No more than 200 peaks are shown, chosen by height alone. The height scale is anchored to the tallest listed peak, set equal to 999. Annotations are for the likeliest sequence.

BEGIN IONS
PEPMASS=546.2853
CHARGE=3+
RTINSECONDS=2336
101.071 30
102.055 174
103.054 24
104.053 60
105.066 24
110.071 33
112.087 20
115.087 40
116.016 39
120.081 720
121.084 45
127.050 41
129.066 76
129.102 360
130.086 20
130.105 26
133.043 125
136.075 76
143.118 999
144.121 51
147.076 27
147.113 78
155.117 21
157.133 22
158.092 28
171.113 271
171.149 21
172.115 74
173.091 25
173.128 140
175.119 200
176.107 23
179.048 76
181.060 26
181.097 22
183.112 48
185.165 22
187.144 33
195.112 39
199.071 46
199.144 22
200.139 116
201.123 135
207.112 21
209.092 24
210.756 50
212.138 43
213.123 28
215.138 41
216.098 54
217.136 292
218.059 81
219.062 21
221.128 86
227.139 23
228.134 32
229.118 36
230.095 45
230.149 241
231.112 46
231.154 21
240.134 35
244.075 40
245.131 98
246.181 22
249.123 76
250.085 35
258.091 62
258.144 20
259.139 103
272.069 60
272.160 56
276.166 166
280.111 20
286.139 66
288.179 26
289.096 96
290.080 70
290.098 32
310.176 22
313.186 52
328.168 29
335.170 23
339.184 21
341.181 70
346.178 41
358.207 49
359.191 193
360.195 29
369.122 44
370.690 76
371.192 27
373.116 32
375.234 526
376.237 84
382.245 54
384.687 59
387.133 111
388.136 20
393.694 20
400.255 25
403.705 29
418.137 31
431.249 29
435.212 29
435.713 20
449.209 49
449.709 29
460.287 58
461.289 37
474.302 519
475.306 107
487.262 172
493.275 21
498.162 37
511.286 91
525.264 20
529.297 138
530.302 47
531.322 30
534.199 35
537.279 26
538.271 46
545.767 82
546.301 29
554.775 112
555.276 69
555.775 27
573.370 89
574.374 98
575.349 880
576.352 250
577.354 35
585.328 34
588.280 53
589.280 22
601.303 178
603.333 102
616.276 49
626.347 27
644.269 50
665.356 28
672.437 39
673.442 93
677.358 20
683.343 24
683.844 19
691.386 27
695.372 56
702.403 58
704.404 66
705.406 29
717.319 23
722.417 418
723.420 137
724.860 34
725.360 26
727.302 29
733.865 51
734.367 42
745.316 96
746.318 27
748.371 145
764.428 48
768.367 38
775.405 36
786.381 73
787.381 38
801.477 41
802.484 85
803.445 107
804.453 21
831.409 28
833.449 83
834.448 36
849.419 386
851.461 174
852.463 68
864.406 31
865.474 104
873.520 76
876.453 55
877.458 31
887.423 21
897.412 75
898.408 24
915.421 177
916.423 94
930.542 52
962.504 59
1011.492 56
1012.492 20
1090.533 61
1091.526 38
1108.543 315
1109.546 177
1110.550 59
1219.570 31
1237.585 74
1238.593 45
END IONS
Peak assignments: 102.055 (imm(E)) | 112.087 (imm(R-NH3)) | 120.081 (imm(F)) | 121.084 (imm(F) iso1) | 133.043 (imm(C(cam))) | 143.118 (a2) | 144.121 (a2 iso1) | 158.092 (y1-NH3) | 171.113 (b2) | 171.149 (internal VV-CO) | 172.115 (b2 iso1) | 173.128 (internal TV-CO) | 175.119 (y1) | 183.112 (internal TV-H2O) | 187.144 (internal LT-CO) | 199.144 (internal VV) | 201.123 (internal TV) | 212.138 (internal TK-H2O) | 215.138 (internal LT) | 221.128 (internal FT-CO) | 230.095 (internal PC[Carbamidomethyl]-CO) | 230.149 (internal TK) | 231.112 (internal FT-H2O) | 231.154 (internal TK iso1) | 240.134 (internal KE-H2O) | 249.123 (internal FT) | 258.091 (internal PC[Carbamidomethyl]) | 258.144 (internal KE) | 259.139 (y2-NH3) | 272.069 (internal C[Carbamidomethyl]E-H2O) | 272.160 (b3) | 276.166 (y2) | 288.179 (y5^2) | 290.080 (internal C[Carbamidomethyl]E) | 341.181 (internal TKE-H2O) | 358.207 (y3-NH3) | 359.191 (internal TKE) | 360.195 (internal TKE iso1) | 369.122 (internal EPC[Carbamidomethyl]-H2O) | 375.234 (y3) | 376.237 (y3 iso1) | 382.245 (b4-H2O) | 384.687 (b7-H2O^2) | 387.133 (internal EPC[Carbamidomethyl]) | 388.136 (internal EPC[Carbamidomethyl] iso1) | 393.694 (b7^2) | 400.255 (b4) | 449.209 (b8-H2O^2) | 449.709 (b8-H2O^2 iso1) | 474.302 (y4) | 475.306 (y4 iso1) | 511.286 (b5-H2O) | 529.297 (b5) | 530.302 (b5 iso1) | 534.199 (internal PC[Carbamidomethyl]EF) | 554.775 (y9^2) | 555.276 (y9^2 iso1) | 555.775 (y9^2 iso2) | 575.349 (y5) | 576.352 (y5 iso1) | 577.354 (y5 iso2) | 626.347 (b6) | 683.343 (y11^2) | 683.844 (y11^2 iso1) | 704.404 (y6-H2O) | 705.406 (y6-H2O iso1) | 722.417 (y6) | 723.420 (y6 iso1) | 724.860 (y12-H2O^2) | 725.360 (y12-H2O^2 iso1) | 733.865 (y12^2) | 734.367 (y12^2 iso1) | 768.367 (b7-H2O) | 786.381 (b7) | 787.381 (b7 iso1) | 833.449 (y7-H2O) | 834.448 (y7-H2O iso1) | 851.461 (y7) | 852.463 (y7 iso1) | 887.423 (a8) | 897.412 (b8-H2O) | 898.408 (b8-H2O iso1) | 915.421 (b8) | 916.423 (b8 iso1) | 1011.492 (y8) | 1012.492 (y8 iso1) | 1090.533 (y9-H2O) | 1091.526 (y9-H2O iso1) | 1108.543 (y9) | 1109.546 (y9 iso1) | 1110.550 (y9 iso2) | 1219.570 (y10-H2O) | 1237.585 (y10) | 1238.593 (y10 iso1)
Candidate: GLTKEPC[Carbamidomethyl]EFTVVTR, probability 99%
Modified residues: carbamidomethylation on C7
Molecular formula: C71H117N19O23S
Calculated mass: 1635.8290 Da
Precursor error: +3.1 ppm
Intensity explained: 64%
Backbone bonds with an ion: 12 of 13
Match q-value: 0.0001
Source protein: Filamin-A-like (LOC116305872, A0A6P8IWE9)

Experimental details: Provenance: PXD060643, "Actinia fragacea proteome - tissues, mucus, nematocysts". The analysed material came from Actinia fragacea. Sample details: material: nematocysts; extract: SDT buffer protein extract, trypsin digest. Enzyme: trypsin. Which instrument? Q Exactive HF.